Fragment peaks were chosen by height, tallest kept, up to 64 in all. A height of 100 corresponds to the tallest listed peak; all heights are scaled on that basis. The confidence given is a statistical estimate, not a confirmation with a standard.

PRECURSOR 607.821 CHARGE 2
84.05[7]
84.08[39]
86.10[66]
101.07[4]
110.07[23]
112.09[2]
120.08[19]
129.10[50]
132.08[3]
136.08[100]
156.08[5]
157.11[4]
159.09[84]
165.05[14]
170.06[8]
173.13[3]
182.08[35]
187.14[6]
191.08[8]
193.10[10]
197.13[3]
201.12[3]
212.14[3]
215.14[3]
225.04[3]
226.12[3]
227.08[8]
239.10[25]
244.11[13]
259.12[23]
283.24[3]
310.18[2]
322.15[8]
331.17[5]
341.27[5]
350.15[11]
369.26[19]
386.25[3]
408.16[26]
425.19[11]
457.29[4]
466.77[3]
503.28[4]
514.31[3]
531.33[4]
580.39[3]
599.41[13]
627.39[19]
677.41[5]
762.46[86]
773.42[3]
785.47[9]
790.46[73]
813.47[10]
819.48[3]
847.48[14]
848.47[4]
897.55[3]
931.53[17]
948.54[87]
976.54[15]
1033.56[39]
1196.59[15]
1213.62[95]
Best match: RTKAGLYWGY
Probability correct: 0.99
Formula: C58H83N15O14; Bond coverage: 7 of 9; From protein: 28S rRNA (uridine-N(3))-methyltransferase (SPOUT1, Q5T280); Residues: 253-262; Precursor neutral mass: 1213.627 Da
Assigned peaks:
- immonium K-17, 84.08
- immonium L/I, 86.10
- immonium R-17, 112.09
- immonium Y, 136.08
- immonium W, 159.09
- y(1), 182.08
- y(2), 239.10
- b(3), 386.25
- y(3), 425.19
- b(4), 457.29
- b(5), 514.31
- b(6), 627.39
- a(7), 762.46
- b(7), 790.46
- a(8), 948.54
- b(8), 976.54
- b(9), 1033.56

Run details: The biological material was derived from Homo sapiens. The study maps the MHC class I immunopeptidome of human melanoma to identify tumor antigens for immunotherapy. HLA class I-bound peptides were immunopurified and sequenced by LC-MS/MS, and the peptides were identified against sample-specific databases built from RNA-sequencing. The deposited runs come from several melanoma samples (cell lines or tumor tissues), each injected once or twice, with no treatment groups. Recorded for this sample: extract: MHC class I immunoprecipitated peptides. No protease step here; the peptides were measured undigested. Data acquired on orbitrap.